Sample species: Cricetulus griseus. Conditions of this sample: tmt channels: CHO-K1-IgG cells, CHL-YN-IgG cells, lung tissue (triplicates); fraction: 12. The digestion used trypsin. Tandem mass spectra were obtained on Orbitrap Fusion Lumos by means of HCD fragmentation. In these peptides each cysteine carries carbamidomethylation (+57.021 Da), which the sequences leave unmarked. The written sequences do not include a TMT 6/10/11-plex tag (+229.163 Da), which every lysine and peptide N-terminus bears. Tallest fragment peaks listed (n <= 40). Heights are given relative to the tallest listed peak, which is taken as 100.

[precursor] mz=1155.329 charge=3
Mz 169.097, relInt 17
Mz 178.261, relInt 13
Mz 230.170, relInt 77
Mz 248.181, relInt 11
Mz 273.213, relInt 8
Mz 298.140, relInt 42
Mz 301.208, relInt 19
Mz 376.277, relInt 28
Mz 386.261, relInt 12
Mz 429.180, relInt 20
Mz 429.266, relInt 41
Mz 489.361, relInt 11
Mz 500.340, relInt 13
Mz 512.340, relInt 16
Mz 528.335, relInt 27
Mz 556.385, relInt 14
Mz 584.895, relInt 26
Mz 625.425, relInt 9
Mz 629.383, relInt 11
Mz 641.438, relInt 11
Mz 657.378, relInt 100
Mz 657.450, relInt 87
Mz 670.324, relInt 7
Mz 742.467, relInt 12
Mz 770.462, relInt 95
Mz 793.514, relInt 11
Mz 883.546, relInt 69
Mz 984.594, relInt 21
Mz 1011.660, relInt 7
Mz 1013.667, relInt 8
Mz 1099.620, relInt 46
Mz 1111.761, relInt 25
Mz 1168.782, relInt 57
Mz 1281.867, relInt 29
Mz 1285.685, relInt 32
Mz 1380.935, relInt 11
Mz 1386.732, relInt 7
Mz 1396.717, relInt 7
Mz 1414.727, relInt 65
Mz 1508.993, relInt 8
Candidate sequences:
- AQVEIITDGEEPAEMIQVLGPKPALK (confidence 0.99)
Calculated monoisotopic mass: 3462.9616 Da
Explained intensity: 94%
Protein: Macrophage-capping protein (Capg, A0A8C2LBR7)
Location: 207-232
Protein's organism: Cricetulus griseus
Order not fixed by the main ion series: G9-E10, P12-I16, P21-K22, P23-A24
Marked peaks: y1 376.277 | y2 489.361 | y4 657.450 | y6 1111.761 | y6++ 556.385 | y7 1168.782 | y7++ 584.895 | y8 1281.867 | y8++ 641.438 | y9 1380.935 | y10 1508.993 | b1 301.208 | b2 429.266 | b3 528.335 | b4 657.378 | b5 770.462 | b6 883.546 | b7 984.594 | b8 1099.620 | b10 1285.685 | b11 1414.727 | b11-H2O 1396.717 | a1 273.213 | a3 500.340 | a4 629.383 | a5 742.467 | a11 1386.732 | internal-PA 169.097 | internal-EPA 298.140 | internal-PAEM 429.180 | internal-GPK 512.340 | internal-LGPK 625.425 | internal-PAEMIQ 670.324 | tag ion 230.170